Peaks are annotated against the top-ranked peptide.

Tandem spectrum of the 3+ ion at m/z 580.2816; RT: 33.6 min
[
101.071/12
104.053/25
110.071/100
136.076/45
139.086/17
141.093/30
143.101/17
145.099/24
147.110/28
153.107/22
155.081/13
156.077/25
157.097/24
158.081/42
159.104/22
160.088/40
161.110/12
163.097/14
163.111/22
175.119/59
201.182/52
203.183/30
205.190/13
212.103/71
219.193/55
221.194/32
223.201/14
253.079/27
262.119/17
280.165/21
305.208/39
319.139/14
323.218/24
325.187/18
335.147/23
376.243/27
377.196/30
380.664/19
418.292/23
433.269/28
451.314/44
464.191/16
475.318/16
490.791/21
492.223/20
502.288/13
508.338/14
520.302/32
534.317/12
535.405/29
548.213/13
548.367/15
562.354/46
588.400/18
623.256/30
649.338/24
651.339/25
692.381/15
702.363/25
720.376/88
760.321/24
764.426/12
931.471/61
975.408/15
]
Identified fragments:
mz,ion
175.119,y1
377.196,y3
492.223,y4
623.256,y5
760.321,y6
380.664,y6^2
975.408,y8
433.269,b1
520.302,b2
651.339,b3
764.426,b4
502.288,b2-18
101.071,imm Q
104.053,imm M
110.071,imm H
Putative peptide: [iTRAQ8plex]-QSMLSQHMDAMR, 0.99
Elemental formula: C63[13C]7H119N22[15N]O22S3; Theoretical neutral mass: 1737.8267 Da; Precursor mass error: -2.2 ppm; Cleavages seen: 9 of 11; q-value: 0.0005; Protein match: Collagen alpha-1(V) chain (C7M84_020993, A0A423SAL8); Protein's organism: Penaeus vannamei; Specificity: one end was not made by the enzyme

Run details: The sample was obtained from Penaeus vannamei. enzyme=trypsin. Acquisition instrument: Q Exactive HF.